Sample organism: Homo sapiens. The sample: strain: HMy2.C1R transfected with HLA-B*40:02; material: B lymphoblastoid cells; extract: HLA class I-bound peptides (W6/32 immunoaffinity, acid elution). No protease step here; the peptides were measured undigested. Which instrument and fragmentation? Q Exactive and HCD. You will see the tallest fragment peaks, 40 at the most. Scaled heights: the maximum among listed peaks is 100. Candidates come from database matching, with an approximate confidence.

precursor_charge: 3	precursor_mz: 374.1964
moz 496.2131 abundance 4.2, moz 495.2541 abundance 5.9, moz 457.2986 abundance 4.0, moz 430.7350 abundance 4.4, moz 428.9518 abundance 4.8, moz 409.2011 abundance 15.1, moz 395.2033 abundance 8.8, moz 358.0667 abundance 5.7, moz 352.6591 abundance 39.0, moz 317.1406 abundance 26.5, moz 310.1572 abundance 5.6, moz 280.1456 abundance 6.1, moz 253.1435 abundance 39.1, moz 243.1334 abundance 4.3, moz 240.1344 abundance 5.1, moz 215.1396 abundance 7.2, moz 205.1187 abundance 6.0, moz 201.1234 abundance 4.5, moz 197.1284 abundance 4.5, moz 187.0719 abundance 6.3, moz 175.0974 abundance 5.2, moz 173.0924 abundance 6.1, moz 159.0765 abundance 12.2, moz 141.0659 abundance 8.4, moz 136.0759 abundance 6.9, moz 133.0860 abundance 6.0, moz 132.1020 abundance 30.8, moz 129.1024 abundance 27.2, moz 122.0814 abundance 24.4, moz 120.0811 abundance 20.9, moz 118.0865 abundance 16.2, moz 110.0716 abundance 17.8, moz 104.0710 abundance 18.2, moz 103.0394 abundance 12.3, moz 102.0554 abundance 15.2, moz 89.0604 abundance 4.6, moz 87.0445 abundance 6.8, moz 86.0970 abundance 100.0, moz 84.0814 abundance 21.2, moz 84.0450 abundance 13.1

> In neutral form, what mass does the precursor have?
Evaluating 3 × (m/z − 1.00728) gives 1119.567 Da.

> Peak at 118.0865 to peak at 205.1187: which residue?
The two peaks differ by 87.0322; this matches serine (S), residue mass 87.0320.

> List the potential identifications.
1. HESAAHAIVSV, probability 99%

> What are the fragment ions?
118.0865 = y1; 205.1187 = y2; 496.2131 = b5; 317.1406 = b6^2; 352.6591 = b7^2; 409.2011 = b8^2; 84.0450 = imm(E-H2O); 86.0970 = imm(L/I); 102.0554 = imm(E); 110.0716 = imm(H)